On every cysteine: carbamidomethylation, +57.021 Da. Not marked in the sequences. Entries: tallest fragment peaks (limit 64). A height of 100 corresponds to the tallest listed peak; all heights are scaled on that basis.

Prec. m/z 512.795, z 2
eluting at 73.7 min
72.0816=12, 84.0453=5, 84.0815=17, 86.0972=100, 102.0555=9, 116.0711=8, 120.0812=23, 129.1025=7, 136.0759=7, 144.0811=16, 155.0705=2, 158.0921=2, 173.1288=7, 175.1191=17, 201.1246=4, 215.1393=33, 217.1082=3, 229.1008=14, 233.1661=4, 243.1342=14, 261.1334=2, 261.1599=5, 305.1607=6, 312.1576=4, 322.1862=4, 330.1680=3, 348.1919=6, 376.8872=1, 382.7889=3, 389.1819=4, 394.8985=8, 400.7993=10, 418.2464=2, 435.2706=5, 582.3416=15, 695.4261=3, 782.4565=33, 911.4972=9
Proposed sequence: LESLFLFR, 0.99
Molecular formula: C50H77N11O12 | Order not shown by the fragments: none
What each peak is:
- Imm-E-H2O, 84.0453
- Imm-L/I, 86.0972
- Imm-E, 102.0555
- Imm-F, 120.0812
- y1-NH3, 158.0921
- internal-SL-CO, 173.1288
- y1, 175.1191
- internal-SL, 201.1246
- a2, 215.1393
- internal-LF-CO, 233.1661
- b2, 243.1342
- internal-LF, 261.1599
- y2-NH3, 305.1607
- b3-H2O, 312.1576
- y2, 322.1862
- b3, 330.1680
- internal-SLF, 348.1919
- y3-NH3, 418.2464
- y3, 435.2706
- y4, 582.3416
- y5, 695.4261
- y6, 782.4565
- y7, 911.4972

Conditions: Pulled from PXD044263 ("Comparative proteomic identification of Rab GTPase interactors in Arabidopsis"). This one is from Arabidopsis thaliana. Experimental condition: strain: Col-0; material: roots; treatment: naphthyl acetic acid; dose: 5 µM; time: 3 days after treatment (17 days growth); medium: 0.3x Murashige and Skoog, 1% sucrose, liquid; extract: anti-GFP co-immunoprecipitation of crosslinked microsomes. Enzyme used for proteolysis: trypsin. Spectra from Q Exactive.